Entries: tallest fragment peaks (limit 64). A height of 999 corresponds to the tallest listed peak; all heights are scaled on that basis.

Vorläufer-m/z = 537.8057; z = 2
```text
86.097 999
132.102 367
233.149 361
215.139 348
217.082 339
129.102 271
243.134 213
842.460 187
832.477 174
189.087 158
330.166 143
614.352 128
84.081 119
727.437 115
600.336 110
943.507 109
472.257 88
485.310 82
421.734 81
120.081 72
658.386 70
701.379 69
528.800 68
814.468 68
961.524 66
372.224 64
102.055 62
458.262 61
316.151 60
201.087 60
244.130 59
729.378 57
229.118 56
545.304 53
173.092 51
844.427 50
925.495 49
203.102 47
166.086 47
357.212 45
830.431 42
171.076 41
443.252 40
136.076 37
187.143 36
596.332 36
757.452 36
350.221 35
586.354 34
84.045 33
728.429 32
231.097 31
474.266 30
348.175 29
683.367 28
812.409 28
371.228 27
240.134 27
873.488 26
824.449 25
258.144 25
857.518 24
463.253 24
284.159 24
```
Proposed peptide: LEKSGVLDTL
P(correct): 99%
Modifications: none; Formula: C47H83N11O17; Calculated monoisotopic mass: 1073.5968 Da; Taxon: Homo sapiens; Order not shown by the fragments: none
Labelled peaks: 84.045 = Imm-E-H2O, 84.081 = Imm-K-NH3, 86.097 = Imm-L/I, 102.055 = Imm-E, 132.102 = y1, 189.087 = internal-DT-CO, 215.139 = a2, 217.082 = internal-DT, 229.118 = internal-LD, 233.149 = y2, 243.134 = b2, 244.130 = internal-SGV, 258.144 = b5(2+), 330.166 = y3-H2O, 348.175 = y3, 357.212 = internal-SGVL, 371.228 = b3, 372.224 = internal-KSGV, 421.734 = b8(2+), 443.252 = y4-H2O, 458.262 = b4, 463.253 = b9-H2O(2+), 472.257 = b9(2+), 528.800 = precursor-H2O(2+), 586.354 = a6, 614.352 = b6, 727.437 = b7, 814.468 = y8-H2O, 824.449 = b8-H2O, 832.477 = y8, 842.460 = b8, 925.495 = b9-H2O, 943.507 = b9, 961.524 = y9

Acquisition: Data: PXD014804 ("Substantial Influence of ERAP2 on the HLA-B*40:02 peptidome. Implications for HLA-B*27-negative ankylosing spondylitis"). The sample was taken from Homo sapiens. Sample details: strain: HMy2.C1R transfected with HLA-B*40:02; material: B lymphoblastoid cells; extract: HLA class I-bound peptides (W6/32 immunoaffinity, acid elution). Take into account that no protease digestion was applied to these peptides. Recorded with HCD fragmentation (instrument: Q Exactive).